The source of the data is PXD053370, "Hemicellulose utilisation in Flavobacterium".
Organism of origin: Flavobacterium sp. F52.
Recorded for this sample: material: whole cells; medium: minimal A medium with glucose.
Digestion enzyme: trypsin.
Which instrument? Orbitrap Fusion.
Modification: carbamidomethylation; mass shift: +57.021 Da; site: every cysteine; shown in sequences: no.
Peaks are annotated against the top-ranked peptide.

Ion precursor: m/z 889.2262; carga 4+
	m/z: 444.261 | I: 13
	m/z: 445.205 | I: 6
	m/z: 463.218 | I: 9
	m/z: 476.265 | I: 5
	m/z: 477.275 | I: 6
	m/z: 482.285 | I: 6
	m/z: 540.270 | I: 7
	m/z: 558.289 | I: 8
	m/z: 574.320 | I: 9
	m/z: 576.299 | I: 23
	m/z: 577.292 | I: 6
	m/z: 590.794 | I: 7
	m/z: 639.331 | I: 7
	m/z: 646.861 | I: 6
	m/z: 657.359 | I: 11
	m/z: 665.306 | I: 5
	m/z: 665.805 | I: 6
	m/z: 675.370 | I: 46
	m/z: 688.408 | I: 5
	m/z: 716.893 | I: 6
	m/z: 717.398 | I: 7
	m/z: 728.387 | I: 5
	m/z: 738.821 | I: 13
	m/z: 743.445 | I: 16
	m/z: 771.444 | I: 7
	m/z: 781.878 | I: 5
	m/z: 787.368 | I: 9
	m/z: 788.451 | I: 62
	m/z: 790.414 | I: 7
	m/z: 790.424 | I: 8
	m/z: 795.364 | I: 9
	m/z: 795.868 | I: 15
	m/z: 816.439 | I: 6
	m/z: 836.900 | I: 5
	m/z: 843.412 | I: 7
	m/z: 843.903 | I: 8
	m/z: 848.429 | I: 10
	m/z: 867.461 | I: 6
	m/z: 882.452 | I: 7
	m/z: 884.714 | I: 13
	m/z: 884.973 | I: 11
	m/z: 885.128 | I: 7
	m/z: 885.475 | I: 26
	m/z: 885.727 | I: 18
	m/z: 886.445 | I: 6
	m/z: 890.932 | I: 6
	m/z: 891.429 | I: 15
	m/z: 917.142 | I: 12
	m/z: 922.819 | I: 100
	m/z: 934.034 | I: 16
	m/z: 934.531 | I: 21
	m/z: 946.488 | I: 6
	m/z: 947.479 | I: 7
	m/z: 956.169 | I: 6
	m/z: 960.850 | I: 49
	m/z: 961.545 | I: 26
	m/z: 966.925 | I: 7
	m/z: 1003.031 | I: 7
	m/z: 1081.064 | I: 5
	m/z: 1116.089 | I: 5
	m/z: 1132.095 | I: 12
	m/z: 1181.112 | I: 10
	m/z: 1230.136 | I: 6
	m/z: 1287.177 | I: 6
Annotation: 445.205: b4-H2O, 463.218: b4, 558.289: b5-H2O, 574.320: internal PYTIV, 576.299: b5, 657.359: b6-H2O, 675.370: b6, 743.445: y6, 788.451: b7, 790.424: b22³⁺, 884.714: precursor-H2O⁴⁺, 884.973: precursor-NH3⁴⁺, 922.819: y25³⁺, 946.488: y16²⁺, 1003.031: y17²⁺, 1081.064: y19²⁺, 1181.112: y21²⁺
Possible identities: {"TPYTIVIPPPNVTGVLHMGHMLNNTIQDVLIR": "high, 90%"}
Mods: none; Molecular formula: C160H261N43O44S2; Precursor error: -5.4 ppm; Explained intensity: 43%; Backbone bonds with an ion: 10 of 31; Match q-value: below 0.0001; Observed mass: 3552.876 Da; Stretches of unproven order: T1-T4, P8-N11, V12-T13, G14-V15, H17-L22, N23-I26, Q27-R32